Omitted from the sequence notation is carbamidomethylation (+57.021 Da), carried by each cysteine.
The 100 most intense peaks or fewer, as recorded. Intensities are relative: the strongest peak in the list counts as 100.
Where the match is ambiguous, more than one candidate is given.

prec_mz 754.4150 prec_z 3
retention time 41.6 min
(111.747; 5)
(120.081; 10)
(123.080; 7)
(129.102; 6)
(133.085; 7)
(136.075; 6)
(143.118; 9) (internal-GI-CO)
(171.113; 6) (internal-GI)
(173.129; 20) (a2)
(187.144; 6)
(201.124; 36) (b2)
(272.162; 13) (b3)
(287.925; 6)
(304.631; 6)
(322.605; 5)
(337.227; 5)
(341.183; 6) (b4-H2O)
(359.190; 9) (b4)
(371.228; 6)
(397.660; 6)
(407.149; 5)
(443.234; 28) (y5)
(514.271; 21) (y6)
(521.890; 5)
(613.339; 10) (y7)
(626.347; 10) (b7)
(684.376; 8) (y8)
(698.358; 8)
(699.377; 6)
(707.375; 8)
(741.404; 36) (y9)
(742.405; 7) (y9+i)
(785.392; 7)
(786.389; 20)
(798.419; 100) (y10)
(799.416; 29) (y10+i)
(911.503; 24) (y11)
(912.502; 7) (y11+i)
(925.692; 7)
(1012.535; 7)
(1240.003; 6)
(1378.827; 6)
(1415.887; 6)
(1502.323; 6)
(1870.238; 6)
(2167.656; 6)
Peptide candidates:
#1 SLASPGISPGPLTATIGGAVAGGGPR, probability 0.90
Monoisotopic mass: 2260.2175 Da
Precursor mass error: +2.5 ppm
Bond coverage: 11 of 25
Observed mass: 2260.223 Da
Order not shown by the fragments: S1-L2, P5-I7, S8-T15, G22-R26

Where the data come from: The sample comes from Homo sapiens. The sample: material: ejaculated spermatozoa. The peptides come from proteins digested with trypsin. The data were collected using HCD fragmentation.